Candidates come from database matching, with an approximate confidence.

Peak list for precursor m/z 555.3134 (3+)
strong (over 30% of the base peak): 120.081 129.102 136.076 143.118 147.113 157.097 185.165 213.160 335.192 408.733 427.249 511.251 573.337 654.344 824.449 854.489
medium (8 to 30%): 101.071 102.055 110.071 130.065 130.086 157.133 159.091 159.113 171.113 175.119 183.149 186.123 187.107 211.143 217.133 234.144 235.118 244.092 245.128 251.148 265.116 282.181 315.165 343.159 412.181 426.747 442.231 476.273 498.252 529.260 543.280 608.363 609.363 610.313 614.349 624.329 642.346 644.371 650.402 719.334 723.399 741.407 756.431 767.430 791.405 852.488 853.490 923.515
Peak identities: 147.113 is y1 +K, 234.144 is y2 +S, 335.192 is y3 +T, 498.252 is y4 +Y, 654.344 is y6 +VG, 767.430 is y7 +I, 824.449 is y8 +G, 923.515 is y9 +V, 213.160 is b2 +VL, 642.346 is b7, 741.407 is b8 +V, 129.102 is y1-H2O, 130.086 is y1-NH3, 282.181 is b3-H2O, 624.329 is b7-H2O, 723.399 is b8-H2O, 185.165 is a2, 614.349 is a7, 244.092 is int. GGE, 343.159 is int. VGGE, 102.055 is immonium E, 136.076 is immonium Y
Top hit: VLSVGGEVVGIVGYTSK (near certain, 99%)
Molecular formula: C75H126N18O24
Monoisotopic mass: 1662.9192 Da
Precursor mass error: -0.5 ppm
Bonds covered: 10 of 16
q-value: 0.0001

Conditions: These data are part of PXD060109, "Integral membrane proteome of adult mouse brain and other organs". Species of origin: Mus musculus. Conditions of this sample: genotype: wild type; material: bladder; extract: integral membrane fraction (carbonate-extracted); time: adult. The digestion used trypsin.